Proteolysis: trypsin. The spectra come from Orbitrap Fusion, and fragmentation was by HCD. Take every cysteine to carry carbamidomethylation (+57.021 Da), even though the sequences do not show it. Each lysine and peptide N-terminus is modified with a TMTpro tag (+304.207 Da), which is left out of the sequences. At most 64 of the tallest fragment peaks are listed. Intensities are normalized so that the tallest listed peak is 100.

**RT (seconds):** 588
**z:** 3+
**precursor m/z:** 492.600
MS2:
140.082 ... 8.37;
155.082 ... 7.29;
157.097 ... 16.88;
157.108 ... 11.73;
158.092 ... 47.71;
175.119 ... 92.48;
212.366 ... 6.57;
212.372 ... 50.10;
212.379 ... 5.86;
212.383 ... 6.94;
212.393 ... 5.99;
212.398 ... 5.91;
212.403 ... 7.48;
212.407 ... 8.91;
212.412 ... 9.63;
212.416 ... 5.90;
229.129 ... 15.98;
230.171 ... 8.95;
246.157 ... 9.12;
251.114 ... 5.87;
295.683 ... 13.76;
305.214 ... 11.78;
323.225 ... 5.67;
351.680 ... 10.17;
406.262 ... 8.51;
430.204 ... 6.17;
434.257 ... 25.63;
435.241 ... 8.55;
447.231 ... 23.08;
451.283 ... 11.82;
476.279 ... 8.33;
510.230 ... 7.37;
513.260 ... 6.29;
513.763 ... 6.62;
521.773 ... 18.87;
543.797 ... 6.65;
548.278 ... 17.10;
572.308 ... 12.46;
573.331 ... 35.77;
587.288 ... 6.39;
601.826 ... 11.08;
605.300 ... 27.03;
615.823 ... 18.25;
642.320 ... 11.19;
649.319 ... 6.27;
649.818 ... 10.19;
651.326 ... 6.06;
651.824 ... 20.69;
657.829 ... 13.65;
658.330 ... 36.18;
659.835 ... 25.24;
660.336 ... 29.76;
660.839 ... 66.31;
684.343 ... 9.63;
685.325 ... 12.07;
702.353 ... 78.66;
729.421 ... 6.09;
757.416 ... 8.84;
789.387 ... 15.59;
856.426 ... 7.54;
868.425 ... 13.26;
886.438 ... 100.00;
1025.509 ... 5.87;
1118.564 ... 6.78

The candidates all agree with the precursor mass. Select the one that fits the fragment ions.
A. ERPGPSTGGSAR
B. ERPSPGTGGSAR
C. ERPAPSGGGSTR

Candidate B, ERPSPGTGGSAR.

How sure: firm
Fragment annotation:
155.08 → internal-PG
157.11 → y1-H2O
158.09 → y1-NH3
175.12 → y1
229.13 → y2-NH3
246.16 → y2
295.68 → b2^2
305.21 → intact tag
351.68 → y8^2
406.26 → a1
430.20 → y5-NH3
434.26 → b1
447.23 → y5
513.26 → y11-NH3^2
513.76 → y11-NH3^2 13C
521.77 → y11^2
543.80 → b8^2
548.28 → y6
572.31 → b9^2
573.33 → b2-NH3
587.29 → y7-H2O
605.30 → y7
615.82 → b10^2
684.34 → y8-H2O
685.33 → y8-NH3
702.35 → y8
757.42 → b4-NH3
789.39 → y9
868.43 → y10-H2O
886.44 → y10
1025.51 → y11-NH3